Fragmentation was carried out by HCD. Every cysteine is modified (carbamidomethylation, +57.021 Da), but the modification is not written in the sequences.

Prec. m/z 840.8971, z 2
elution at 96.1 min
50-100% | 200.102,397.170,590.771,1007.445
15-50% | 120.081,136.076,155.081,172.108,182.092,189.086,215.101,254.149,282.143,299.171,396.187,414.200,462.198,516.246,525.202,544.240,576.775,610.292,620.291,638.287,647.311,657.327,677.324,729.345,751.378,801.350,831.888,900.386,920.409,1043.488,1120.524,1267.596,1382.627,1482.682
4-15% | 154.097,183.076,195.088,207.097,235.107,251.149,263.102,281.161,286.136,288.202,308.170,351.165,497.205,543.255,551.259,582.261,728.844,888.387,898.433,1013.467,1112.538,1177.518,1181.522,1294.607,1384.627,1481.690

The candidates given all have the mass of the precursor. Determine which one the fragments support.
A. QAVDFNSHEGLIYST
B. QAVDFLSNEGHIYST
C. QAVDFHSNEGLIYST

Candidate B: QAVDFLSNEGHIYST. b and y ions matched: 8 for A, 11 for B and 8 for C.

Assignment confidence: 0.99
Labelled peaks:
- immonium F, 120.08
- immonium Y, 136.08
- a2, 172.11
- b2-H2O, 182.09
- b2-NH3, 183.08
- y2-H2O, 189.09
- GH internal, 195.09
- b2, 200.10
- y2, 207.10
- VD internal, 215.10
- DF-CO internal, 235.11
- HI internal, 251.15
- DF internal, 263.10
- b3-H2O, 281.16
- b3-NH3, 282.14
- b3, 299.17
- GHI internal, 308.17
- b4-H2O, 396.19
- b4-NH3, 397.17
- b4, 414.20
- b5-H2O, 543.26
- b5-NH3, 544.24
- b11-H2O++, 590.77
- b12-H2O++, 647.31
- b6-NH3, 657.33
- y6, 677.32
- b13-H2O++, 728.84
- b13-NH3++, 729.35
- precursor-H2O++, 831.89
- y8, 920.41
- y9, 1007.45
- b10-H2O, 1043.49
- y10, 1120.52
- b11-NH3, 1181.52
- y11, 1267.60
- b12-NH3, 1294.61
- y12, 1382.63
- y13, 1481.69
- y13 isotope, 1482.68